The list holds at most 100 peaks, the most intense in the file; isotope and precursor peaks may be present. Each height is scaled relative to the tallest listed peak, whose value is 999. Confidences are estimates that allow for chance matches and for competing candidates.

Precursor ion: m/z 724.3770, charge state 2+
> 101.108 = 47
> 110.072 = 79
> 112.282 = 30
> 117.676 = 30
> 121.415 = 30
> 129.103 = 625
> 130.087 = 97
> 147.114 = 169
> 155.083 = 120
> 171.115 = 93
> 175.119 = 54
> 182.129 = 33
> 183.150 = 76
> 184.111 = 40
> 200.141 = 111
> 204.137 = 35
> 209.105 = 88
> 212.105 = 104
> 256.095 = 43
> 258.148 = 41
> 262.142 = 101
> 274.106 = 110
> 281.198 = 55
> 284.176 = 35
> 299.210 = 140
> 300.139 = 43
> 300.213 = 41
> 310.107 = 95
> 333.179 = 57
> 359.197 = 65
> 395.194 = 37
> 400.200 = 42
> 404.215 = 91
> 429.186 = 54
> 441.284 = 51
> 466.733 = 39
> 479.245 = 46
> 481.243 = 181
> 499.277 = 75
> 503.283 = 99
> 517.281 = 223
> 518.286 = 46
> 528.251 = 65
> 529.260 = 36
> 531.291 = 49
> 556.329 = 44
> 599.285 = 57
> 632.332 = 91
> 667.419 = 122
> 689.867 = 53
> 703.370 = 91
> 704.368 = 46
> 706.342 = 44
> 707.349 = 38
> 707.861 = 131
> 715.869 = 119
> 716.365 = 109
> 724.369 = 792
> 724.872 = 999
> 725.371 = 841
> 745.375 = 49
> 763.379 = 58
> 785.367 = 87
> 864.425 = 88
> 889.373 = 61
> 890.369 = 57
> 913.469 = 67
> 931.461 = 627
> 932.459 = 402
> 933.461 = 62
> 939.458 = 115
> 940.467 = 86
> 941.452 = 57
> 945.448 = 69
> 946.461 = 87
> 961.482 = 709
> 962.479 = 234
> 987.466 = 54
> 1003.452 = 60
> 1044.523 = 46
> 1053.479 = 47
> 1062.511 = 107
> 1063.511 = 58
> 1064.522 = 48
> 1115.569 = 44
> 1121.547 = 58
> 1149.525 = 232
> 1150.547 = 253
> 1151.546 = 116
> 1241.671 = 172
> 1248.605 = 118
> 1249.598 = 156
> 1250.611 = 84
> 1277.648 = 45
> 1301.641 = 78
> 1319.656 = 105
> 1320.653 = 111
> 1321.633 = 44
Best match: KAVSMPMAEVAADK
Estimated confidence: 99%
Other possibilities: none in contention
Formula: C61H106N16O20S2
Monoisotopic mass: 1446.7211 Da
Intensity explained: 63%
Bonds covered: 12 of 13
From protein: 4Fe-4S dicluster domain-containing protein (C3Y92_00575, A0A4V0YQC4)
Matched peaks:
a1 101.108
y1-H2O 129.103
y1-NH3 130.087
y1 147.114
b2-H2O 182.129
b2 200.141
internal-AVS 258.148
y2 262.142
b3-H2O 281.198
b3 299.210
internal-PMA 300.139
b3+i 300.213
y3 333.179
b8-NH3²⁺ 400.200
y4 404.215
internal-PMAE 429.186
b5-H2O 499.277
y5 503.283
b5 517.281
b5+i 518.286
internal-PMAEV 528.251
internal-PMAEVA 599.285
y6 632.332
y7 703.370
y7+i 704.368
precursor-NH3²⁺ 715.869
precursor-NH3²⁺+i 716.365
precursor²⁺ 724.369
precursor²⁺+i 724.872
precursor²⁺+2i 725.371
b7 745.375
y9 931.461
y9+i 932.459
y9+2i 933.461
b9 945.448
b10 1044.523
y10 1062.511
y10+i 1063.511
y10+2i 1064.522
b11 1115.569
y11 1149.525
y12 1248.605
y12+i 1249.598
y12+2i 1250.611
b13 1301.641
y13 1319.656
y13+i 1320.653

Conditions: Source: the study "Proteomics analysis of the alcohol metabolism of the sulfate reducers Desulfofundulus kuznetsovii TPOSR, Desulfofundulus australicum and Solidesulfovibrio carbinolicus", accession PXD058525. The sample: material: cells; genotype: wild type; treatment: electron donor: methanol; dose: 20 mM; medium: sulfate basal medium with cobalt and vitamin B12; time: mid-exponential phase. Proteins were cut into peptides with trypsin. Spectra were recorded on Orbitrap Exploris 480 using HCD fragmentation.